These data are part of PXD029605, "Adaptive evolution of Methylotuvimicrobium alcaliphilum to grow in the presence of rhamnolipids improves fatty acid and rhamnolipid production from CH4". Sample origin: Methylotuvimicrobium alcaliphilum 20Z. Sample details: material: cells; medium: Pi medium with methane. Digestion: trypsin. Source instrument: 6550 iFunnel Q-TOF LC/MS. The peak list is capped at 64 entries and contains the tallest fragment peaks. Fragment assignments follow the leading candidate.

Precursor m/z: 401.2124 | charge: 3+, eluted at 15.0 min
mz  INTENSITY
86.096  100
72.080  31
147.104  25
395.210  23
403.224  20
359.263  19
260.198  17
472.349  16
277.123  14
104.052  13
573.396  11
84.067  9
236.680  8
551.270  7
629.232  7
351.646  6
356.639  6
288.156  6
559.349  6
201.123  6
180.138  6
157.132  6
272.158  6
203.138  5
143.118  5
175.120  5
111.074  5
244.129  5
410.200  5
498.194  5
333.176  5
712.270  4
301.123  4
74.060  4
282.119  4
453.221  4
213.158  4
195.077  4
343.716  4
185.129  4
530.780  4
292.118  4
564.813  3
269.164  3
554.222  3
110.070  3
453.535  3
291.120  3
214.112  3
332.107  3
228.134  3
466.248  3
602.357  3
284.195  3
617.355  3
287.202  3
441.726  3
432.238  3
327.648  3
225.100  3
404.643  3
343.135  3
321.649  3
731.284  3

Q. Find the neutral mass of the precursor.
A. Result 1200.615 Da; calc: (m/z − 1.00728) × 3.

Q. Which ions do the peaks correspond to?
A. 72.08 -> immonium V; 74.06 -> y1 2+; 86.10 -> immonium L/I; 104.05 -> immonium M; 110.07 -> immonium H; 180.14 -> y3 2+; 213.16 -> IV internal; 225.10 -> SH internal; 236.68 -> y4 2+; 260.20 -> y2; 282.12 -> b3; 287.20 -> y5 2+; 343.72 -> y6-H2O 2+; 356.64 -> b7-H2O 2+; 359.26 -> y3; 395.21 -> precursor-H2O 3+; 472.35 -> y4; 498.19 -> b5; 573.40 -> y5; 629.23 -> b6; 712.27 -> b7-H2O

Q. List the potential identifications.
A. GSHSEMTIVLK (prob. 99%)

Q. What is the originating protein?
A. Small ribosomal subunit protein uS8 (rpsH, G4STK4), residues 55 to 65.